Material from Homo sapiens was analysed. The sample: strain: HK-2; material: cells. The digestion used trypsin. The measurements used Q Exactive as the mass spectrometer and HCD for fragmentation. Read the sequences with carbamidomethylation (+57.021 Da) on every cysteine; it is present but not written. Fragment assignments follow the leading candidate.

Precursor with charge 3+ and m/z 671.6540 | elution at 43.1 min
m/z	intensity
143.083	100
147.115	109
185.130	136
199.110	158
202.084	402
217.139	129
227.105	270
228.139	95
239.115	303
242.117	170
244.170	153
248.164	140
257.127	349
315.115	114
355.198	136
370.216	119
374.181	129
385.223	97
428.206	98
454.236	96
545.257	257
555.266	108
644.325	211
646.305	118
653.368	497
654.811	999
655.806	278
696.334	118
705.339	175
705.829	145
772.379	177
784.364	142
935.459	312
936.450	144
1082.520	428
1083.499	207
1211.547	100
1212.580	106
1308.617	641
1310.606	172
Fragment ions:
* 147.115 = y1 +K
* 248.164 = y2 +T
* 385.223 = y3 +H
* 545.257 = y4 +C
* 644.325 = y5 +V
* 772.379 = y6 +Q
* 935.459 = y7 +Y
* 1082.520 = y8 +F
* 1211.547 = y9 +E
* 1308.617 = y10 +P
* 654.811 = y10²⁺
* 705.339 = y11²⁺ +T
* 784.364 = y13²⁺ +AS
* 202.084 = b3 +GGS
* 646.305 = y10-NH3²⁺
* 696.334 = y11-H2O²⁺
* 315.115 = b4-H2O
* 428.206 = b5-H2O
* 185.130 = int. LA
* 199.110 = int. TP
* 227.105 = int. PE
* 239.115 = int. HT
Sequence: GGSMLASTPEFYQVCHTK
Confidence in the match: 99%
Other candidates: nothing close
Modifications: only the fixed ones
Formula: C87H133N23O28S2
Calculated monoisotopic mass: 2011.9132 Da
Cleavages seen: 13 of 17
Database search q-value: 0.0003
Protein match: Actin-related protein 3 (ACTR3, P61158)